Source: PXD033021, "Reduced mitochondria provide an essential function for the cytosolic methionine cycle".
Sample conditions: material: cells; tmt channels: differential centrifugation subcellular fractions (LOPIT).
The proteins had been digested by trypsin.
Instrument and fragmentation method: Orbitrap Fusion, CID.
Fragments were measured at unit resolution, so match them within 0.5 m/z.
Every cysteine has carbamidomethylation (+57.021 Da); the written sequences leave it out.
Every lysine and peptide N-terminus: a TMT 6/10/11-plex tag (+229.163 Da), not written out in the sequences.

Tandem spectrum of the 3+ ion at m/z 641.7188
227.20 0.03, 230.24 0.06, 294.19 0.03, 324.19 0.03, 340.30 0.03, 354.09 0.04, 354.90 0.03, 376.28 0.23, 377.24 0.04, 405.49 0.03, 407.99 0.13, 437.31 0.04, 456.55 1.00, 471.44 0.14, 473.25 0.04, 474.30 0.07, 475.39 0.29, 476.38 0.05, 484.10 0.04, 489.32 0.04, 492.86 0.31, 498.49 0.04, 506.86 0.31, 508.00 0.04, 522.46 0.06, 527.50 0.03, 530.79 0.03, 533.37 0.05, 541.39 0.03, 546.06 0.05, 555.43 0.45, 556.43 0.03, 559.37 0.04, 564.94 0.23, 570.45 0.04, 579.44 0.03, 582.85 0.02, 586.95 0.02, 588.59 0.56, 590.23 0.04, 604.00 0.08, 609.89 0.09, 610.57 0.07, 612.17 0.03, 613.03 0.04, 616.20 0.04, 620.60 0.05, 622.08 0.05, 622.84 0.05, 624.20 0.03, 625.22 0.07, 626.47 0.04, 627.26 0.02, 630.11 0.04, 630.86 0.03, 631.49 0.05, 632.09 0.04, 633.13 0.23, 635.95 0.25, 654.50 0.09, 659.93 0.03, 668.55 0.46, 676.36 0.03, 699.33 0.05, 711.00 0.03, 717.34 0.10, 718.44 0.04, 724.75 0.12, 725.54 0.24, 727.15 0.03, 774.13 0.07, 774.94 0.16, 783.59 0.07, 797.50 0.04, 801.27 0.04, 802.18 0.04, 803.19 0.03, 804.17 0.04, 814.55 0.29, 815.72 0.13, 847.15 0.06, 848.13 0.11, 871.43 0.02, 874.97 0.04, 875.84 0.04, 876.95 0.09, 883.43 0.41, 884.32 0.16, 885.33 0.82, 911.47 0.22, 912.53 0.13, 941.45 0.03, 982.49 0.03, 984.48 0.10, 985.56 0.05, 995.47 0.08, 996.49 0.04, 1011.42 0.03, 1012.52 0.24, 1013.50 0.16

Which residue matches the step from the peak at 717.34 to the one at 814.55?
The residue matching the gap of 97.21 is proline (P), residue mass 97.05.

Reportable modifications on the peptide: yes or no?
Negative.

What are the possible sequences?
SNRPLGSAPPEIVK, 99%

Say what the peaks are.
456.55 (y6 2+); 588.59 (y3); 668.55 (b11 2+); 555.43 (b9 2+); 506.86 (b8 2+); 475.39 (y2); 814.55 (y5); 635.95 (precursor-H2O 3+); 1012.52 (b8); 376.28 (y1); 911.47 (y6); 774.94 (b13 2+); 1013.50 (b8 isotope); 471.44 (b7 2+); 815.72 (y5 isotope); 407.99 (y5 2+); 912.53 (y6 isotope); 724.75 (b12 2+); 717.34 (y4); 476.38 (y2 isotope); 377.24 (y1 isotope); 559.37 (a3); 718.44 (y4 isotope)

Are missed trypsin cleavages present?
It has none.